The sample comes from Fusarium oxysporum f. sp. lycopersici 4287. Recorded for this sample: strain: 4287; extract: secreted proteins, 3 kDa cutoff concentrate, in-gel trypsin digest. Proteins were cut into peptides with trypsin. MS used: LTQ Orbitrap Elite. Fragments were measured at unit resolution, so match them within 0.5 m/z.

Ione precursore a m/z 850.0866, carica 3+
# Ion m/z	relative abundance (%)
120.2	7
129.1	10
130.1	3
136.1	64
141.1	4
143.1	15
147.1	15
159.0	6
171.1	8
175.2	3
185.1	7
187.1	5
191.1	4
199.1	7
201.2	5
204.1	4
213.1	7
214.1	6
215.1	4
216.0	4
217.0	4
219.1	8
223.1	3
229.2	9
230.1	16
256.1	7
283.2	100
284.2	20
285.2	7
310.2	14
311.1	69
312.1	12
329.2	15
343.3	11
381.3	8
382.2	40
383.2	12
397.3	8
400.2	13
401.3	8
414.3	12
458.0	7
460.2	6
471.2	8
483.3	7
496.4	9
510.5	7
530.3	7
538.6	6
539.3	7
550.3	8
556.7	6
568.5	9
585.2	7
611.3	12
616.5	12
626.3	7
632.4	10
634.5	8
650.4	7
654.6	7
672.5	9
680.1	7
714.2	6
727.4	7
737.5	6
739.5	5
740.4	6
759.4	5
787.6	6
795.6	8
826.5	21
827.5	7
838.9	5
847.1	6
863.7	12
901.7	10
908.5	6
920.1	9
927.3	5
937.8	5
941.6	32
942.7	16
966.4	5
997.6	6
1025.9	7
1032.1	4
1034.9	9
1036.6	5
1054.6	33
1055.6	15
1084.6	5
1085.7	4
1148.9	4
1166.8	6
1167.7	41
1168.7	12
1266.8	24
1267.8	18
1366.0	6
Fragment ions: y1 (147.1) | y2 (310.2) | y3 (381.3) | y3 2+ (191.1) | y4 (496.4) | y5 (611.3) | y6 (739.5) | y7 (826.5) | y8 (941.6) | y9 (1054.6) | y10 (1167.7) | y11 (1266.8) | y16 2+ (863.7) | y17 2+ (920.1) | y19 2+ (1034.9) | b2 (311.1) | b3 (382.2) | y1-H2O (129.1) | y9-H2O (1036.6) | b15-H2O 2+ (795.6) | a2 (283.2) | immonium F (120.2) | immonium Y (136.1) | b3 isotope (383.2) | y7 isotope (827.5) | y8 isotope (942.7) | y9 isotope (1055.6) | y10 isotope (1168.7) | y11 isotope (1267.8)
Proposed peptide: YFAVNDLGTDSVVIIDSKDDAYK
ID confidence: secure
Modifications: none | Theoretical neutral mass: 2547.2381 Da | Matched intensity: 55% | Cleavages seen: 16 of 22 | Source protein: 6-phosphogluconolactonase (FOXG_10324, A0A0J9VG67) | Position in protein: 184-206 | Organism: Fusarium oxysporum | Measured neutral mass: 2547.238 Da | Residues the ladder does not order: Y1-F2, N5-D6, G8-V12